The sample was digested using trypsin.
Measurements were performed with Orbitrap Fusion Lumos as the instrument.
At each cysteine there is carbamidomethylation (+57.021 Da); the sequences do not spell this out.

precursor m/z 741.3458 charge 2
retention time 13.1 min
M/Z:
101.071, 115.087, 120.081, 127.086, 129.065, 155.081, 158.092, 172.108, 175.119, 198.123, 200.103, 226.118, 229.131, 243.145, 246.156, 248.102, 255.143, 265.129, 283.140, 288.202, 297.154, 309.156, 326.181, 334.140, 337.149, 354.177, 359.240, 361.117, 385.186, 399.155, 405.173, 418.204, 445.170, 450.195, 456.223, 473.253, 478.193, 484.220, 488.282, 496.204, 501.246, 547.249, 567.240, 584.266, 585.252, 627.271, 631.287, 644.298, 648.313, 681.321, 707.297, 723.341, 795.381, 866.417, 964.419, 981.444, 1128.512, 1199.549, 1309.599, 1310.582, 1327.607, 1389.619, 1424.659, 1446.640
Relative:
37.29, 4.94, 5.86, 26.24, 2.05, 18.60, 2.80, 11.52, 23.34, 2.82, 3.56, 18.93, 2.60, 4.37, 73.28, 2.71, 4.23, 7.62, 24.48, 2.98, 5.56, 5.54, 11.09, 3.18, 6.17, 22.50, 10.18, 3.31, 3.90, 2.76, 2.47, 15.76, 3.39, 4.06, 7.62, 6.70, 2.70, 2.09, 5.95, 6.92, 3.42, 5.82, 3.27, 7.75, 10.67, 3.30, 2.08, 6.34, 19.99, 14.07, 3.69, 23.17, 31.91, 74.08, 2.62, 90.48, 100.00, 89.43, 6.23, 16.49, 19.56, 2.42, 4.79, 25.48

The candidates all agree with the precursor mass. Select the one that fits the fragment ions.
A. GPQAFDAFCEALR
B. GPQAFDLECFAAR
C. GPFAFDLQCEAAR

Option A. Matched b and y ions: 16 for A, 12 for B and 5 for C.

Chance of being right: 0.99
Peak labels: 175.119: y1+, 288.202: y2+, 359.240: y3+, 488.282: y4+, 648.313: y5+, 795.381: y6+, 866.417: y7+, 981.444: y8+, 1128.512: y9+, 1199.549: y10+, 1327.607: y11+, 1424.659: y12+, 155.081: b2+, 283.140: b3+, 354.177: b4+, 501.246: b5+, 158.092: y1-NH3+, 631.287: y5-NH3+, 964.419: y8-NH3+, 1309.599: y11-H2O+, 1310.582: y11-NH3+, 265.129: b3-H2O+, 337.149: b4-NH3+, 484.220: b5-NH3+, 127.086: a2+, 255.143: a3+, 326.181: a4+, 473.253: a5+, 172.108: QA-CO internal, 198.123: PQ-CO internal, 200.103: QA internal, 226.118: PQ internal, 297.154: PQA internal, 334.140: AFD internal, 361.117: CEA internal, 405.173: AFDA internal, 101.071: immonium Q, 120.081: immonium F